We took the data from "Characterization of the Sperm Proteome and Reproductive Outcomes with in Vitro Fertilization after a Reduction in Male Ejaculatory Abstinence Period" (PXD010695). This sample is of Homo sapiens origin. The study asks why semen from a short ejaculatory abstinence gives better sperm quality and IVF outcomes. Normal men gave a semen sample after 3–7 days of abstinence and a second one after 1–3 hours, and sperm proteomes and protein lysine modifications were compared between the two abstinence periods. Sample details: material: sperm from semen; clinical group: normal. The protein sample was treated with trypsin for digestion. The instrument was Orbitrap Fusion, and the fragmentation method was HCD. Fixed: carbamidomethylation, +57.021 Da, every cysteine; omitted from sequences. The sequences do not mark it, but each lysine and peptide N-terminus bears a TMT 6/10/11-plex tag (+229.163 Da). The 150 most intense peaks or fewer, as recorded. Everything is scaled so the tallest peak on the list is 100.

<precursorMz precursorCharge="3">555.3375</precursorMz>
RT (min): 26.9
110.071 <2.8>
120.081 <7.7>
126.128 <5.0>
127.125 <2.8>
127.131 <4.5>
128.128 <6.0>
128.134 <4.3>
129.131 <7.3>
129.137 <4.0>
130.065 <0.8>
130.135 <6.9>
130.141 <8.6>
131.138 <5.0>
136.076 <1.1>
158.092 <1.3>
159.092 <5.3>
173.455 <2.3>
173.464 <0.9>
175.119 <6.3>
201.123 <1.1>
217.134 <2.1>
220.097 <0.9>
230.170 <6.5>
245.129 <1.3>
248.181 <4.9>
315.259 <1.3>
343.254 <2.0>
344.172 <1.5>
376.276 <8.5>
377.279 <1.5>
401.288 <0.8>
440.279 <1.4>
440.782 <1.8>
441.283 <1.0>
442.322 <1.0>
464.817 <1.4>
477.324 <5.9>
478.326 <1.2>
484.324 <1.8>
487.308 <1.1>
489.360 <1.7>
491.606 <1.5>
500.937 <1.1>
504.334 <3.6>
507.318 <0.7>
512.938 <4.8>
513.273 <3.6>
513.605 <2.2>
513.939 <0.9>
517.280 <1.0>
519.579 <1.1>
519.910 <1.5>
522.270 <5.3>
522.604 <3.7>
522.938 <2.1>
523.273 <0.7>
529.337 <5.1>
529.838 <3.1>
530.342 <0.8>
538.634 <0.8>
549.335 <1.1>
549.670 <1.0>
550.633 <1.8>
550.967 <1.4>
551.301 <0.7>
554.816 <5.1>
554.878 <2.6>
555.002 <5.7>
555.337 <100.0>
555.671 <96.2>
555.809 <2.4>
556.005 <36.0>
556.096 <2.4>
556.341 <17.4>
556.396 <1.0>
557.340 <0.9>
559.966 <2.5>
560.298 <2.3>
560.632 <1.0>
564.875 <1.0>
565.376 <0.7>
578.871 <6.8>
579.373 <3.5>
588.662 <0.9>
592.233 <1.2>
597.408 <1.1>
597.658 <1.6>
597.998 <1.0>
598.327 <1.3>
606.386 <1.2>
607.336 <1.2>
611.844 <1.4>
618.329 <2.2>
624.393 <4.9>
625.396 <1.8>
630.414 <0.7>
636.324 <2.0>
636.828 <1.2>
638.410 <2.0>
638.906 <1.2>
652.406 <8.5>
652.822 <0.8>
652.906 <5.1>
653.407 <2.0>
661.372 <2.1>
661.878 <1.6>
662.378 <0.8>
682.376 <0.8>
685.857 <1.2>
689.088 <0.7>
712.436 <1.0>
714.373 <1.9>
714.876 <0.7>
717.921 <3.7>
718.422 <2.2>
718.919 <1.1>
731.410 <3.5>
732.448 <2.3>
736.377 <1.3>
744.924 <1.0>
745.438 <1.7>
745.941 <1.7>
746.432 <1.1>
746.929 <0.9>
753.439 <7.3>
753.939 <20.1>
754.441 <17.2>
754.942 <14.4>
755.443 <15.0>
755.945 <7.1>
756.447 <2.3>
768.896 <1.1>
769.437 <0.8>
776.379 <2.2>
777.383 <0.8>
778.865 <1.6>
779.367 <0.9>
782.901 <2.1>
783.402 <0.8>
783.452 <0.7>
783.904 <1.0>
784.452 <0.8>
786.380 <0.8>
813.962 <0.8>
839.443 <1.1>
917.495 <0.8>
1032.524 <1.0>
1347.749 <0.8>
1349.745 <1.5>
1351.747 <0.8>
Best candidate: LVKEEVFWR (secure, 99%)
Mods: only the fixed ones
Mass error: +2.6 ppm
Cleavages seen: 7 of 8
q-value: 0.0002
Source protein: Synapse-associated protein 1 (SYAP1, Q96A49)
Residues: 192-200
Precursor neutral mass: 1662.991 Da
Stretches of unproven order: K3-E4
Marked peaks:
- Imm-F, 120.081
- reporter, 126.128
- reporter, 127.125
- reporter, 127.131
- reporter, 128.128
- reporter, 128.134
- reporter, 129.131
- reporter, 129.137
- reporter, 130.135
- reporter, 130.141
- reporter, 131.138
- y1-NH3, 158.092
- Imm-W, 159.092
- y1, 175.119
- whole tag, 230.170
- a1, 315.259
- b1, 343.254
- y2-NH3, 344.172
- b2, 442.322
- b4^2, 464.817
- b5^2, 529.337
- b5^2 isotope, 529.838
- b5^2 2nd isotope, 530.342
- parent-H2O^3, 549.335
- parent-H2O^3 isotope, 549.670
- parent^3, 555.337
- parent^3 isotope, 555.671
- parent^3 2nd isotope, 556.005
- parent^3 3rd isotope, 556.341
- b6^2, 578.871
- b6^2 isotope, 579.373
- y4, 607.336
- y7^2, 611.844
- b7^2, 652.406
- b7^2 isotope, 652.906
- b7^2 2nd isotope, 653.407
- y8^2, 661.372
- y8^2 isotope, 661.878
- y8^2 2nd isotope, 662.378
- y5, 736.377
- b8^2, 745.438
- b8^2 isotope, 745.941